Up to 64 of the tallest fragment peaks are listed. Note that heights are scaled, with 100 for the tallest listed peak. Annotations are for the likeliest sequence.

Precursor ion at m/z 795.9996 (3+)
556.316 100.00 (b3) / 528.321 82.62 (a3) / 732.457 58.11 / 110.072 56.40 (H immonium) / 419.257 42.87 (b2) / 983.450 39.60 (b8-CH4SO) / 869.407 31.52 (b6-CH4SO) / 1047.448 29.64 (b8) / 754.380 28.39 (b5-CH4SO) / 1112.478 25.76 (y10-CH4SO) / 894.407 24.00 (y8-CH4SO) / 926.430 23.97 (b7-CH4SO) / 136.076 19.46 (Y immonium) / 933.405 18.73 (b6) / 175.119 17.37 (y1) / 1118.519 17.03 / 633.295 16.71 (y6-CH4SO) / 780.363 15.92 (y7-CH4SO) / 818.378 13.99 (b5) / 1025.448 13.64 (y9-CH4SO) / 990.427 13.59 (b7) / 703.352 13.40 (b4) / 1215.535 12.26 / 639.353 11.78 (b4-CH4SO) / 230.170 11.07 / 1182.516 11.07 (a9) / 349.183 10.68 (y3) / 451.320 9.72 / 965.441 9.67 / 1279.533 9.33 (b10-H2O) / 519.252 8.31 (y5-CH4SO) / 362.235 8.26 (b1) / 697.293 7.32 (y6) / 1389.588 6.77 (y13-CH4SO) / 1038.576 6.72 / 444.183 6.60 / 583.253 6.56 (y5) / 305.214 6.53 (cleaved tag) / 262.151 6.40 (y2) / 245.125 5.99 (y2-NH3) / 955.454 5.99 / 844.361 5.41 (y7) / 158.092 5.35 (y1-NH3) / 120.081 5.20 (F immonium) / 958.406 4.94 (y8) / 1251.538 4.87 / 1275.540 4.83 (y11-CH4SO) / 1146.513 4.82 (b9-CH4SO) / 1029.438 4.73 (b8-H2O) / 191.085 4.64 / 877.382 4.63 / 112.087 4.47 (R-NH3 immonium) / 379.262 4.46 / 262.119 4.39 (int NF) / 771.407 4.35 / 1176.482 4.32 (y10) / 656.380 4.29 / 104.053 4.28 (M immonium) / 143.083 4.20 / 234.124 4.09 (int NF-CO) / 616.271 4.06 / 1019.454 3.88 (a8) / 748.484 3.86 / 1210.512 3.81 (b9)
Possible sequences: {"(tmtpro)-GGHM(ox)DDGGYSMNFNM(ox)SSSR": "99%"}
PTMs: a TMTpro tag on the N-terminus, oxidation on M4 and oxidation on M15
Molecular formula: C89[13C]7H145N27[15N]2O36S3
Calculated mass: 2384.9745 Da
Error: +1.0 ppm
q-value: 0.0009
Precursor neutral mass: 2384.977 Da
Order not fixed by the main ion series: S10-M11, M15-S16

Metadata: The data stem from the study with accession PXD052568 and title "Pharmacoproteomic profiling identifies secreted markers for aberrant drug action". Species: Homo sapiens. Recorded for this sample: strain: HepaRG. Digested with trypsin.